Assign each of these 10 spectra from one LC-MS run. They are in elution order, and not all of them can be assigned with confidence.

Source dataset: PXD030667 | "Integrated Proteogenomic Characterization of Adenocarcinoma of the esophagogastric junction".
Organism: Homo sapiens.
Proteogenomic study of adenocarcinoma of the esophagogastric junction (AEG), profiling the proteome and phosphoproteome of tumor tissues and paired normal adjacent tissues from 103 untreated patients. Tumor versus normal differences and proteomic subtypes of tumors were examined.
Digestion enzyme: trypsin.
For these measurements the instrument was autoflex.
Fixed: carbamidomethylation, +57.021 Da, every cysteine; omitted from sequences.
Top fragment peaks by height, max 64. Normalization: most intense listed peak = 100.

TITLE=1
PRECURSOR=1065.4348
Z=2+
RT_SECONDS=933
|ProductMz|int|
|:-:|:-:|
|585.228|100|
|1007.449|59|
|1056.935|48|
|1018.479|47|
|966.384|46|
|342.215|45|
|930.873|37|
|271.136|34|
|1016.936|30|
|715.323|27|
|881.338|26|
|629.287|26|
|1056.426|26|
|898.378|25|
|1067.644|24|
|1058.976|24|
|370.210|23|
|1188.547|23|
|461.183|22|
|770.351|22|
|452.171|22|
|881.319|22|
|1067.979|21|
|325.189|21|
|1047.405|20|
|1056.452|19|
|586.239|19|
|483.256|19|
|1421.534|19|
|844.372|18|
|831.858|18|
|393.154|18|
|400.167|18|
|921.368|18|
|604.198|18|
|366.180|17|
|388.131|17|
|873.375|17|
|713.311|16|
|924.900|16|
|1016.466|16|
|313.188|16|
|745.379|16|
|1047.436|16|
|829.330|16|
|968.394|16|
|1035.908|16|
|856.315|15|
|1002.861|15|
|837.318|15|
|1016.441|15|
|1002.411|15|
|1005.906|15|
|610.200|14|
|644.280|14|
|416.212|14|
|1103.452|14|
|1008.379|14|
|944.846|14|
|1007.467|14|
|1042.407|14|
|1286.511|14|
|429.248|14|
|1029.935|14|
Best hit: AQAVSEEEEEEEGKSSS(+79.97)PK (0.90); or AQAVSEEEEEEEGKSS(+79.97)SPK (0.05)
The doubt is over which residue is modified.
Chemical formula: C82H133N22O42P; Error: -6.3 ppm; Backbone bonds with an ion: 9 of 18; Protein's organism: Homo sapiens; Residues the ladder does not order: Q2-A3, S15-K19
Explained peaks under the best match:
- y(5), 585.23
- y(6), 713.31
- y(7), 770.35
- y(11), 1286.51
- y(14)²⁺, 837.32
- y(18)²⁺, 1029.94
- b(3), 271.14
- b(4), 370.21
- b(7), 715.32
- b(8), 844.37
- y(3)-H3PO4, 313.19
- y(3)-H2O, 393.15
- y(11)-H3PO4, 1188.55
- y(15)-H3PO4²⁺, 831.86
- y(16)-H2O²⁺, 921.37
- a(4), 342.22
- precursor-H3PO4²⁺, 1016.44
- precursor-H2O²⁺, 1056.43
- precursor-NH3²⁺, 1056.94
- precursor-H3PO4²⁺ iso1, 1016.94

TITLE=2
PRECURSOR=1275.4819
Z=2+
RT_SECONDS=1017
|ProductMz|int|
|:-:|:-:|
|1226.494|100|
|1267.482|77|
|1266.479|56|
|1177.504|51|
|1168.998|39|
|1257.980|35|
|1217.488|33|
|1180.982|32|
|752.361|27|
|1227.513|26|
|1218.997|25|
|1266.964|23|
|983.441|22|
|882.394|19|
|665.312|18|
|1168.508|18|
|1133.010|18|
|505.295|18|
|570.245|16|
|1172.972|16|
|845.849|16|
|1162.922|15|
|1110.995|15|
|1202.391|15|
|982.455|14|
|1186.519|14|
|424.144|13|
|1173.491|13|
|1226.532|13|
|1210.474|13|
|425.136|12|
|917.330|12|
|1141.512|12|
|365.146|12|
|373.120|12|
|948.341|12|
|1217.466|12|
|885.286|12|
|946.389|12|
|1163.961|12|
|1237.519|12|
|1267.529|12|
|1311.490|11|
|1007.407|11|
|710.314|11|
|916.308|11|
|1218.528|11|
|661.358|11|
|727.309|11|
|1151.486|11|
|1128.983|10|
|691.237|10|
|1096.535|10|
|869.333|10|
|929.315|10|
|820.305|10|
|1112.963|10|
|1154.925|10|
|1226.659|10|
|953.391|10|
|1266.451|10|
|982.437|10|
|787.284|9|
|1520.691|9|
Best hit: ETTCS(+79.97)KES(+79.97)NEELTESCETKK (0.45); or ETT(+79.97)CSKES(+79.97)NEELTESCETKK (0.20); or ET(+79.97)TCSKES(+79.97)NEELTESCETKK (0.15)
The doubt is over which residue is modified.
Protein's organism: Homo sapiens
Explained peaks under the best match:
- y(4), 505.30
- y(6), 752.36
- y(8), 982.46
- y(15)²⁺, 946.39
- b(6), 787.28
- b(7), 916.31
- precursor-H3PO4²⁺, 1226.49
- precursor-H2O²⁺, 1266.48
- precursor-NH3²⁺, 1266.96

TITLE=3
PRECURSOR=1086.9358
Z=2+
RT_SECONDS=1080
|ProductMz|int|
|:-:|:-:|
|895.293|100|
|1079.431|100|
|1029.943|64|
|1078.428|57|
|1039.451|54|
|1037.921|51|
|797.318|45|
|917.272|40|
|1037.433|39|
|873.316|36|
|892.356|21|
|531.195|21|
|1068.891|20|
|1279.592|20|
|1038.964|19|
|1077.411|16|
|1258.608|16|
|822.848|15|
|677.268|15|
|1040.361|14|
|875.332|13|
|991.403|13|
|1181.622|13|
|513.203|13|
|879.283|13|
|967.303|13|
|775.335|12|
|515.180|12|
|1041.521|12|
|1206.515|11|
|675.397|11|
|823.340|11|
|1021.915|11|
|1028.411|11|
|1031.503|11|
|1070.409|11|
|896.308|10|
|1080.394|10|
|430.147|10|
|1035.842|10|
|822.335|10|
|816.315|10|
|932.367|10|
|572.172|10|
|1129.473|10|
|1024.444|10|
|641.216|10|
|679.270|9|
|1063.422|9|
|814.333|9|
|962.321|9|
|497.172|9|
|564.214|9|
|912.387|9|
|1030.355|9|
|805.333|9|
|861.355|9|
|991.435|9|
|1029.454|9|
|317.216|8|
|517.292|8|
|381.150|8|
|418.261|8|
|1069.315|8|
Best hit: QGDETPSTNNGS(+79.97)DDEKTGLK (0.75); or QGDETPS(+79.97)TNNGSDDEKTGLK (0.10)
The doubt is over which residue is modified.
Protein's organism: Homo sapiens
Explained peaks under the best match:
- y(3), 317.22
- y(4), 418.26
- y(6), 675.40
- y(10), 1129.47
- b(5), 531.20
- precursor-NH3²⁺, 1078.43

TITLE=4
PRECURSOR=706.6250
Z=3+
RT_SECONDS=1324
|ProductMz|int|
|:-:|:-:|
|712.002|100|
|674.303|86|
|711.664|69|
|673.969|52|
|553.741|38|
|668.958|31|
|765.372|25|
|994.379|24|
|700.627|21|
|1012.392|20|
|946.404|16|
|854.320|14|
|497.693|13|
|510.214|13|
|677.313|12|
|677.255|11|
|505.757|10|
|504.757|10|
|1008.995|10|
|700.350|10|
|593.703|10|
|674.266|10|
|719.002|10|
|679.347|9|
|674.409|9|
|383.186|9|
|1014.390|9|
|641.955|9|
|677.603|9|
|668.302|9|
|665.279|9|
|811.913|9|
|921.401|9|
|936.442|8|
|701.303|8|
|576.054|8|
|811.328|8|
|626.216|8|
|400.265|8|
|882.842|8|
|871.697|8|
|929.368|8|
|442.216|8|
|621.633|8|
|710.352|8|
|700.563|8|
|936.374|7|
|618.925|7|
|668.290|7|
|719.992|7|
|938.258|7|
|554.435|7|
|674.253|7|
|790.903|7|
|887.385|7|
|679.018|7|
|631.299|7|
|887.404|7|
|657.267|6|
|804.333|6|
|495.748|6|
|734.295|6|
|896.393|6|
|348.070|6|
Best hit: KNS(+79.97)TDLDSAPEDPTS(+79.97)PKR (0.50); or KNST(+79.97)DLDSAPEDPTS(+79.97)PKR (0.25); or KNS(+79.97)TDLDSAPEDPT(+79.97)SPKR (0.05)
The doubt is over which residue is modified.
Protein's organism: Homo sapiens
Explained peaks under the best match:
- y(3), 400.27
- y(5), 668.30
- y(6), 765.37
- y(6)²⁺, 383.19
- y(9)²⁺, 553.74
- y(14)²⁺, 804.33
- b(5), 626.22
- b(7), 854.32
- b(9), 1012.39
- b(12)²⁺, 677.26
- y(9)-H3PO4²⁺, 504.76
- y(16)-H2O²⁺, 929.37
- y(17)-H3PO4²⁺, 946.40
- b(9)-H2O, 994.38
- b(9)-H2O²⁺, 497.69
- precursor-H3PO4³⁺, 673.97
- precursor-H2O³⁺, 700.63
- precursor-H3PO4³⁺ iso1, 674.30

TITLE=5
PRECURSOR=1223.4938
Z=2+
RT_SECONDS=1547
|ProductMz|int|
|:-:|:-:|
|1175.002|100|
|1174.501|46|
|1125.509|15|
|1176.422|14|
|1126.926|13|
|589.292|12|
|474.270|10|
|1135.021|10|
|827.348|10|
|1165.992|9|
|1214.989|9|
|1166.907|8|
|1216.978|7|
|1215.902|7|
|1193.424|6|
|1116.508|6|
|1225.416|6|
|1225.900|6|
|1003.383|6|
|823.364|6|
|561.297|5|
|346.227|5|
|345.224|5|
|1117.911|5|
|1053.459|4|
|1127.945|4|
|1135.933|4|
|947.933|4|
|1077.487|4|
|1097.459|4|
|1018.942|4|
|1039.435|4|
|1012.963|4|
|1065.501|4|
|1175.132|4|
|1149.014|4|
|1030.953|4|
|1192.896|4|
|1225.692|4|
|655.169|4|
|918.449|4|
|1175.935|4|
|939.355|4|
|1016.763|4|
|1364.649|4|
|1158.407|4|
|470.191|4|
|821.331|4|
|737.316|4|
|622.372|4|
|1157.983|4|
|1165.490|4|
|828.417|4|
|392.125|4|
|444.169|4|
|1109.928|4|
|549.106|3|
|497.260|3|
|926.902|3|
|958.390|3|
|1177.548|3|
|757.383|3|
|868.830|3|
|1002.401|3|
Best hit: GPSAAGEQEPDKES(+79.97)GAS(+79.97)VDEVAR (0.90)
Chemical formula: C92H150N28O46P2; Error: -0.2 ppm; Backbone bonds with an ion: 6 of 22; Protein's organism: Homo sapiens; Residues the ladder does not order: G1-G6, E7-E9, P10-D11, K12-V18, V21-R23
Explained peaks:
- y(3), 345.22
- y(4), 474.27
- y(5), 589.29
- y(17)²⁺, 1003.38
- b(9), 827.35
- b(11), 1039.44
- y(7)-H3PO4, 757.38
- y(8)-H3PO4, 828.42
- y(21)-H3PO4²⁺, 1097.46
- b(20)-H3PO4²⁺, 1002.40
- b(22)-NH3²⁺, 1127.95
- precursor-H3PO4²⁺, 1174.50
- precursor-NH3²⁺, 1214.99
- int(GEQE), 444.17
- precursor-H3PO4²⁺ iso1, 1175.00

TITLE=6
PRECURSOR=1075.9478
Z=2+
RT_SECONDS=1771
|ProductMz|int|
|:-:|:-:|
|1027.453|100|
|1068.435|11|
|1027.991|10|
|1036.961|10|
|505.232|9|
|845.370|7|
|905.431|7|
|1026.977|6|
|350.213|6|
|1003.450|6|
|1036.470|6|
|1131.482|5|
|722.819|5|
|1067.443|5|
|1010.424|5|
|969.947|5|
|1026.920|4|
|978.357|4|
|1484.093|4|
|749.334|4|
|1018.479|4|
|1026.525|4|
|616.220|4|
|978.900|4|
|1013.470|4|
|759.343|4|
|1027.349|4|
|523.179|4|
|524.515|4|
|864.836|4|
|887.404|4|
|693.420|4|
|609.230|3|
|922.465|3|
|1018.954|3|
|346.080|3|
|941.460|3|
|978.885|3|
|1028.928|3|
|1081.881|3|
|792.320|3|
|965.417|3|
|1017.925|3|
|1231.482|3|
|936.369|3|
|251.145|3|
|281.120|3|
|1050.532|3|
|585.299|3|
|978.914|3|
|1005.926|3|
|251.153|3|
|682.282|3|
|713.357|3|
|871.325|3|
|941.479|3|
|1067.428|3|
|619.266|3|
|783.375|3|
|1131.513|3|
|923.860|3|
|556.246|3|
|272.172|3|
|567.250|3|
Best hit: IHVSDQELQSANAS(+79.97)VDDSR (0.30); or IHVSDQELQSANASVDDS(+79.97)R (0.30); or IHVSDQELQS(+79.97)ANASVDDSR (0.25)
The doubt is over which residue is modified.
Protein's organism: Homo sapiens
Explained peaks under the best match:
- b(2), 251.15
- b(3), 350.21
- b(8), 922.47
- b(9), 1050.53
- y(8)-H3PO4, 845.37
- y(10)-H3PO4, 1003.45
- y(11)-H3PO4, 1131.51
- y(18)-H2O²⁺, 1010.42
- b(8)-NH3, 905.43
- precursor-H3PO4²⁺, 1026.98
- precursor-NH3²⁺, 1067.44

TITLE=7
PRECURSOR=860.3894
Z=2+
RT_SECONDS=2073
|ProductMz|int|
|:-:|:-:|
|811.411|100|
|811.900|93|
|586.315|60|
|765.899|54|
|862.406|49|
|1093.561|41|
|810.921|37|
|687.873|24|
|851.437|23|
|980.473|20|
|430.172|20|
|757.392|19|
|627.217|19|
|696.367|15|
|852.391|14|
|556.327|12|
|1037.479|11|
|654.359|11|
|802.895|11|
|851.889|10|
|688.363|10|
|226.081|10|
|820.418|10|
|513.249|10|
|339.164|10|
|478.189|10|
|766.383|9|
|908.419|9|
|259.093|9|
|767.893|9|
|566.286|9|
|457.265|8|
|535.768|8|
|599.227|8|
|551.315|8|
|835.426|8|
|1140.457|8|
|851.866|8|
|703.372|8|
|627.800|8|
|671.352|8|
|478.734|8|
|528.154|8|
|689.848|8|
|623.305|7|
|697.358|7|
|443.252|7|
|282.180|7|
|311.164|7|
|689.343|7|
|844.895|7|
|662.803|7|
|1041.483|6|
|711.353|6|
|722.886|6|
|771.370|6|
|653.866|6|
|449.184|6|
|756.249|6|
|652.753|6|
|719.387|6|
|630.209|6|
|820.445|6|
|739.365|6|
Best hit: SCS(+79.97)LVLEHQPDNIK (0.55); or S(+79.97)CSLVLEHQPDNIK (0.40)
The doubt is over which residue is modified.
Protein's organism: Homo sapiens
Explained peaks under the best match:
- y(5), 586.32
- y(7), 851.44
- y(8), 980.47
- y(9), 1093.56
- b(4), 528.15
- b(5), 627.22
- y(6)-H2O, 696.37
- y(6)-NH3, 697.36
- y(12)-H3PO4²⁺, 687.87
- y(13)-H3PO4²⁺, 767.89
- b(4)-H3PO4, 430.17
- b(7)-H3PO4, 771.37
- b(8)-H3PO4, 908.42
- a(5), 599.23
- precursor-H3PO4²⁺, 811.41
- precursor-NH3²⁺, 851.89
- precursor-NH3²⁺ iso1, 852.39

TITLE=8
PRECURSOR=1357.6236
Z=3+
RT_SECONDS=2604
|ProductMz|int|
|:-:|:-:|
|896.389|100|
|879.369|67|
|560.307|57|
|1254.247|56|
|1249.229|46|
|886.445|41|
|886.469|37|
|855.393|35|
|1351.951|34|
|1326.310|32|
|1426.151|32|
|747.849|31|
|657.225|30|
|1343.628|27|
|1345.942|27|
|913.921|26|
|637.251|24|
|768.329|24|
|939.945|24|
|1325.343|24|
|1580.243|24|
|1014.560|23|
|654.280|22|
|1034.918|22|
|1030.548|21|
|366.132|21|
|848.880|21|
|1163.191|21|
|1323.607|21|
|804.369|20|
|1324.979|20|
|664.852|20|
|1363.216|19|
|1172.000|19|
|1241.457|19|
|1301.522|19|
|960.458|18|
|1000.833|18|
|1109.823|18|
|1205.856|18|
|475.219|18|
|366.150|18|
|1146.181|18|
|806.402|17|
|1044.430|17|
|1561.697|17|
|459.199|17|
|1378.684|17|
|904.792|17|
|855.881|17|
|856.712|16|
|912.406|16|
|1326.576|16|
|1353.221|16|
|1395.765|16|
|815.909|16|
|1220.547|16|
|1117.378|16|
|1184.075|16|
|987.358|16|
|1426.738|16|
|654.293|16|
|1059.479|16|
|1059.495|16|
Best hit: FYSQQNQPNLDTQSGPESLLNSQS(+79.97)PESKPQTPSQTK (0.70); or FYSQQNQPNLDTQSGPESLLNSQSPES(+79.97)KPQTPSQTK (0.15)
The doubt is over which residue is modified.
Protein's organism: Homo sapiens
Explained peaks under the best match:
- y(5), 560.31
- y(8), 886.47
- y(9), 1014.56
- y(13)²⁺, 747.85
- y(15)²⁺, 855.39
- y(16)²⁺, 912.41
- y(26)²⁺, 1426.15
- y(34)³⁺, 1254.25
- b(5), 654.29
- b(6), 768.33
- b(7), 896.39
- b(10), 1220.55
- y(15)-H3PO4²⁺, 806.40
- y(17)-NH3²⁺, 960.46
- b(5)-NH3, 637.25
- b(7)-NH3, 879.37
- precursor-H3PO4³⁺, 1324.98
- precursor-NH3³⁺, 1351.95

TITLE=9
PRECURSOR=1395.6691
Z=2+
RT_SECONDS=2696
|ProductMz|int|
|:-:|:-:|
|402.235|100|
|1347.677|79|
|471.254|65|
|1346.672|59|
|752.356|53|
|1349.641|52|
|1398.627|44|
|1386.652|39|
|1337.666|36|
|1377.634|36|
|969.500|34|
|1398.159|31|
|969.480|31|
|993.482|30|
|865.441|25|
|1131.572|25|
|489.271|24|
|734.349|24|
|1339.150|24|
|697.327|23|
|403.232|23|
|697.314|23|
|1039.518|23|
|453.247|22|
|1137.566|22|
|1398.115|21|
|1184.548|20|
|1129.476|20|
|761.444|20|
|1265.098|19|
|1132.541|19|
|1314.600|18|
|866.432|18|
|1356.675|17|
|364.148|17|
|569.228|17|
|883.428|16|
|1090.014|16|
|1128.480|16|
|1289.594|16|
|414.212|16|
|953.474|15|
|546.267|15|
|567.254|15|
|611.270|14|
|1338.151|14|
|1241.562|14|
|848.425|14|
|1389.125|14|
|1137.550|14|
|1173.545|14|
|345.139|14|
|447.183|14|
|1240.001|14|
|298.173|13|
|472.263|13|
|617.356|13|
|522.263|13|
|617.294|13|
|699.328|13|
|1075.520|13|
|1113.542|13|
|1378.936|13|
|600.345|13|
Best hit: EGLDISHLQGQEELLSSQEKS(+79.97)PGTK (0.75); or EGLDISHLQGQEELLSS(+79.97)QEKSPGTK (0.10)
The doubt is over which residue is modified.
Protein's organism: Homo sapiens
Explained peaks under the best match:
- y(4), 402.24
- y(5), 569.23
- y(6), 697.33
- y(10), 1128.48
- y(11), 1241.56
- b(7), 752.36
- b(8), 865.44
- b(9), 993.48
- y(5)-H3PO4, 471.25
- y(19)-H3PO4²⁺, 1039.52
- b(7)-H2O, 734.35
- b(12)-H2O, 1289.59
- b(16)-H2O²⁺, 866.43
- precursor-H3PO4²⁺, 1346.67
- precursor-H2O²⁺, 1386.65
- int(SQE), 345.14
- y(10) iso1, 1129.48

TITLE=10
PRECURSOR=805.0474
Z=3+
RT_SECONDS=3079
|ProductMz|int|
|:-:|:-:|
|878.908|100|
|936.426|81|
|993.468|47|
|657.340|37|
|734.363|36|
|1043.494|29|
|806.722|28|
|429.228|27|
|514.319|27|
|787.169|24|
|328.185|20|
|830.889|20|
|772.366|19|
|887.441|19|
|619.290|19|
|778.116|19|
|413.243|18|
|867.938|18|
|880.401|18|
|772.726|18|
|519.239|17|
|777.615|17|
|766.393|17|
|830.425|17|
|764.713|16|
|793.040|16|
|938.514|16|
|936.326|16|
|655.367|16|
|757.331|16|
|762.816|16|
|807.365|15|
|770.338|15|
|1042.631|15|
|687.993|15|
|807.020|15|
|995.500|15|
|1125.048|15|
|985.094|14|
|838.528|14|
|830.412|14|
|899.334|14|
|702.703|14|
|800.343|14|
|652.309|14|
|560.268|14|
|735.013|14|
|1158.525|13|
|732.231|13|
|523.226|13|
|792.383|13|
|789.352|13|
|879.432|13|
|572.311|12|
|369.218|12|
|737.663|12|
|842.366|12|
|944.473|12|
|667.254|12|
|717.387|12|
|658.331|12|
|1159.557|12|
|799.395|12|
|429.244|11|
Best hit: VDLTLDPDTAHPALMLS(+79.97)PDRR (0.55); or VDLTLDPDT(+79.97)AHPALMLSPDRR (0.05)
The doubt is over which residue is modified.
Explained peaks under the best match:
- y(15)²⁺, 878.91
- y(16)²⁺, 936.43
- y(18)²⁺, 1043.49
- b(3), 328.19
- b(4), 429.23
- b(6), 657.34
- y(16)-H3PO4²⁺, 887.44
- precursor-NH3³⁺, 799.40